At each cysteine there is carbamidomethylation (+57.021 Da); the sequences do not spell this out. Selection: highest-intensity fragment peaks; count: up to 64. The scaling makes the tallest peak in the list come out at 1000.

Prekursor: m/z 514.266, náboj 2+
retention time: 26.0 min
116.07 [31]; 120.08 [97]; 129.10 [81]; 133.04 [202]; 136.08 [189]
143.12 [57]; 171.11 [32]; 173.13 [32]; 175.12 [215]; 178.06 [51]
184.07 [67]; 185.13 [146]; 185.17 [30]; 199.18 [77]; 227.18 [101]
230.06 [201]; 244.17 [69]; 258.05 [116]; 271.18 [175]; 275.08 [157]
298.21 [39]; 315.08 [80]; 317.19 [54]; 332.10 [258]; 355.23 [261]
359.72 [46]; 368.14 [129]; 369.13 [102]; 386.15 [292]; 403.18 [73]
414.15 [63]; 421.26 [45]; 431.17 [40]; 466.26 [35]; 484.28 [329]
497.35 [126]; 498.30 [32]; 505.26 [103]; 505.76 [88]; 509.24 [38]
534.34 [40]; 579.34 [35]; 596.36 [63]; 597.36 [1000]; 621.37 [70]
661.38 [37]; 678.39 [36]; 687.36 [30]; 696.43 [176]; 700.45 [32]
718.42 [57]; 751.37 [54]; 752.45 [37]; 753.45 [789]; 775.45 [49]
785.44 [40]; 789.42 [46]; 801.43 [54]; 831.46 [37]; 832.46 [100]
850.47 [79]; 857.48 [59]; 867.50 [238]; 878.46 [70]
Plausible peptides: {"CNGVLEGIR(+10)": "99%"}
PTMs: a heavy SILAC label on R9
Chemical formula: C35[13C]6H72N10[15N]4O14S
Monoisotopic mass: 1026.5156 Da
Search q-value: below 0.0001
Observed mass: 1026.517 Da
Stretches of unproven order: none
What each peak is: a1 (133.04), internal GI-28 (143.12), internal GI (171.11), y1 (185.13), b2-17 (258.05), b2 (275.08), y2 (298.21), b3-17 (315.08), b3 (332.10), y3 (355.23), a4 (403.18), b4-17 (414.15), b4 (431.17), y4-18 (466.26), y4 (484.28), precursor-18^2 (505.26), precursor-17^2 (505.76), y5 (597.36), y6 (696.43), y7 (753.45), y8-17 (850.47), y8 (867.50)

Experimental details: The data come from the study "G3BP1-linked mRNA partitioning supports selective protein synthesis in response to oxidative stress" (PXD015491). Source species: Homo sapiens. Proteolysis was carried out with trypsin. The spectra come from Orbitrap Fusion Lumos, and fragmentation was by HCD.